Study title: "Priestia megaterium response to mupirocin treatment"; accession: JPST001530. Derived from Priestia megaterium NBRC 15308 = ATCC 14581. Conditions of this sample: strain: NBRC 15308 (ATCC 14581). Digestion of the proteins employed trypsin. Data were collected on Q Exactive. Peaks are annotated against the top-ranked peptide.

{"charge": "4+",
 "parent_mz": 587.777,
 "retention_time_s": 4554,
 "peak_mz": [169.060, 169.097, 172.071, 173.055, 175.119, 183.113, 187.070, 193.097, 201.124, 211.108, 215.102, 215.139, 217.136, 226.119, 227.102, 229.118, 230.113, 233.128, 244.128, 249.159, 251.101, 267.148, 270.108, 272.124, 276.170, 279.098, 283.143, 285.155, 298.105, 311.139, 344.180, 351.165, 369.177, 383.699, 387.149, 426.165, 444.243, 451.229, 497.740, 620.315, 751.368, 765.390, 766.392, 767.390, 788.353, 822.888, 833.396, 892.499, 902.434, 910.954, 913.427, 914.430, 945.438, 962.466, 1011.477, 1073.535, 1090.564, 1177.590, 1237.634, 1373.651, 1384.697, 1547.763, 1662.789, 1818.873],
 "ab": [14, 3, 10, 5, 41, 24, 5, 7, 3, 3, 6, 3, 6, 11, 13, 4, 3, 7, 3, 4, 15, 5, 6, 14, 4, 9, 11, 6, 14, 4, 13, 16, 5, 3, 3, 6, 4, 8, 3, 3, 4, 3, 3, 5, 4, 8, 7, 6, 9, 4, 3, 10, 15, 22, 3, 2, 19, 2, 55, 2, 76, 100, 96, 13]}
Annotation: 169.06 is b2-H2O; 173.06 is int(DG); 175.12 is y1; 187.07 is b2; 201.12 is int(EV-CO); 211.11 is int(EV-H2O); 215.10 is int(VD); 226.12 is y3++; 229.12 is int(EV); 251.10 is int(DY-CO); 272.12 is int(VDG); 276.17 is int(FK); 279.10 is int(DY); 283.14 is int(YF-CO); 298.11 is b3-H2O; 311.14 is int(YF); 387.15 is int(DGVD); 426.17 is int(DYF); 451.23 is y3; 788.35 is int(PREEFE); 822.89 is y12-H2O++; 945.44 is y7-NH3; 962.47 is y7; 1073.54 is y8-NH3; 1090.56 is y8; 1237.63 is y9; 1384.70 is y10; 1547.76 is y11; 1662.79 is y12; 1818.87 is y14
Best hit: EGEVDGVDYFFKPREEFER
ID confidence: 99%
Not ruled out: -
Formula: C106H150N26O35; Cleavages seen: 10 of 18; Protein: Guanylate kinase (gmk, A0A0B6ANN0); Organism: Priestia megaterium; Precursor neutral mass: 2347.079 Da; Stretches of unproven order: E1-G2, E3-D5, G6-V7, P13-E16, F17-E18